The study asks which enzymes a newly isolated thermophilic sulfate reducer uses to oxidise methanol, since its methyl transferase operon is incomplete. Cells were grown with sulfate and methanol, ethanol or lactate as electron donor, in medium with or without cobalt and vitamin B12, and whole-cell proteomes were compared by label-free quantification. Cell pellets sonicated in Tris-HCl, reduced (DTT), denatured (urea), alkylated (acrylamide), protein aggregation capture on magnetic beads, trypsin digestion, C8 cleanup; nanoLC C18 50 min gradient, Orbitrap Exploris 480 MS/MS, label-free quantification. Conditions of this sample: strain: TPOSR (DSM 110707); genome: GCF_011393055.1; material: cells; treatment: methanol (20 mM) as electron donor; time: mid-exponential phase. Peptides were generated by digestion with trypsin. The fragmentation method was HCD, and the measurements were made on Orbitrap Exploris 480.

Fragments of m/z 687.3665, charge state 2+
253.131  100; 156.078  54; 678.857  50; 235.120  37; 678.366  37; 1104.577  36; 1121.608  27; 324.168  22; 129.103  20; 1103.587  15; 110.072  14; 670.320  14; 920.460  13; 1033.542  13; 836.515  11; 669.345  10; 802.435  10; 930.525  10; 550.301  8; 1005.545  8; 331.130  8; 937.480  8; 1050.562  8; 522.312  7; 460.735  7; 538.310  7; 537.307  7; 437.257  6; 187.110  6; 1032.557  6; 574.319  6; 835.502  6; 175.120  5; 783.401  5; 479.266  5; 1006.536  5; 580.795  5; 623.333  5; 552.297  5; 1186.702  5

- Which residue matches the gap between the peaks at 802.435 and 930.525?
  The gap comes to 128.090. The residue that fits is lysine (K), residue mass 128.095.

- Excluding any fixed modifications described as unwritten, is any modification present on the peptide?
  No modifications to list.

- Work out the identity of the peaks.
  156.078: y1+
253.131: y2+
324.168: y3+
437.257: y4+
574.319: y5+
802.435: y7+
930.525: y8+
522.312: y9++
623.333: y11++
331.130: b3+
937.480: b8+
1050.562: b9+
1121.608: b10+
235.120: y2-H2O+
670.320: b6-NH3+
783.401: b7-NH3+
920.460: b8-NH3+
460.735: b8-NH3++
1032.557: b9-H2O+
1033.542: b9-NH3+
1103.587: b10-H2O+
1104.577: b10-NH3+
552.297: b10-H2O++
678.366: precursor-H2O++
678.857: precursor-NH3++
479.266: DIHI internal
110.072: imm. H

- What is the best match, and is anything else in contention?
  QSDLKDIHIAPH, 99%

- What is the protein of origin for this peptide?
  Putative serine protein kinase, PrkA (SAMN02745219_03003, A0A1M6KYX5, Desulfofundulus thermosubterraneus), residues 51 to 62.

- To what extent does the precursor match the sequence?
  Against the calculated m/z of 687.3622, the error is +6.2 ppm.